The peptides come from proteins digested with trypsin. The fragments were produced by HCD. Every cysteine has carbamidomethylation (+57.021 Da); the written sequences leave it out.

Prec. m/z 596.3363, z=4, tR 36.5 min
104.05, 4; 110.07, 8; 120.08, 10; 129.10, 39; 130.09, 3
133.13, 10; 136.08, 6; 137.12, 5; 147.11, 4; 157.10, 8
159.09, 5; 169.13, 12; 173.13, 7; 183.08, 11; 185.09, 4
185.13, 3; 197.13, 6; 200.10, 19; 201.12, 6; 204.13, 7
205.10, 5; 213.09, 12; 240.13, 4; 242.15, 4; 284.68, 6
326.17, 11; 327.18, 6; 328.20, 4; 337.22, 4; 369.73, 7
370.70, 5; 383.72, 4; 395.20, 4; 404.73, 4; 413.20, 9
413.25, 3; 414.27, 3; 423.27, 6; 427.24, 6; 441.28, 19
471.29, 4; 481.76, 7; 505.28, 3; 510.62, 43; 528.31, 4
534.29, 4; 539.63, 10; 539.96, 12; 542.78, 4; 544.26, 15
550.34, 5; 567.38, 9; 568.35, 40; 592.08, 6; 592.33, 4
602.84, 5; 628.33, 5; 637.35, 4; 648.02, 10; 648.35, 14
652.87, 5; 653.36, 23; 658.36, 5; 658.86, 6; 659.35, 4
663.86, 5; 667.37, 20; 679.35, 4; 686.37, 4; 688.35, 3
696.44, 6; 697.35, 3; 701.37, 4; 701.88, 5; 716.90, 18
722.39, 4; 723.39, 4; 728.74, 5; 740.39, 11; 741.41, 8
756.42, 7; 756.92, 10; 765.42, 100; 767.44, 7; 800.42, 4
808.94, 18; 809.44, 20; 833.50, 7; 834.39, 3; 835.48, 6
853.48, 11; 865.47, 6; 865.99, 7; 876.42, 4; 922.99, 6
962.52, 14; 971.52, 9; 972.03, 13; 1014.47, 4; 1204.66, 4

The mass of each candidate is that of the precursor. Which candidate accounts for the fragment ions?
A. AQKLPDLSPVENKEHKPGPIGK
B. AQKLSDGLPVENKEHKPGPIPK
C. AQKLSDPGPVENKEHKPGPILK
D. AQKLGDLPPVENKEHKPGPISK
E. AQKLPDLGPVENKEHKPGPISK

AQKLPDLSPVENKEHKPGPIGK, candidate A.

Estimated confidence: 0.99
Ions assigned: {"110.07": "imm. H", "129.10": "y1-H2O+", "130.09": "y1-NH3+", "147.11": "y1+", "157.10": "internal-SP-CO", "169.13": "internal-PV-CO", "173.13": "internal-LS-CO", "183.08": "b2-NH3+", "185.09": "internal-SP", "197.13": "internal-PV", "200.10": "b2+", "201.12": "internal-LS", "204.13": "y2+", "213.09": "internal-PD", "284.68": "y6++", "326.17": "internal-LPD", "327.18": "b6++", "328.20": "b3+", "383.72": "b7++", "414.27": "y4+", "423.27": "b4-H2O+", "427.24": "b8++", "441.28": "b4+", "471.29": "y5+", "510.62": "y14+++", "539.63": "y15+++", "539.96": "y15+++ M+1", "568.35": "y6+", "592.08": "parent-NH3++++", "602.84": "y11++", "648.02": "y18+++", "648.35": "y18+++ M+1", "653.36": "b6+", "658.36": "y12-H2O++", "658.86": "y12-NH3++", "667.37": "y12++", "696.44": "y7+", "701.88": "b13-H2O++", "716.90": "y13++", "756.42": "y14-H2O++", "756.92": "y14-NH3++", "765.42": "y14++", "800.42": "y15-NH3++", "808.94": "y15++", "809.44": "y15++ M+1", "833.50": "y8+", "853.48": "b8+", "865.47": "y16++", "922.99": "y17++", "962.52": "y18-H2O++", "971.52": "y18++", "972.03": "y18++ M+1"}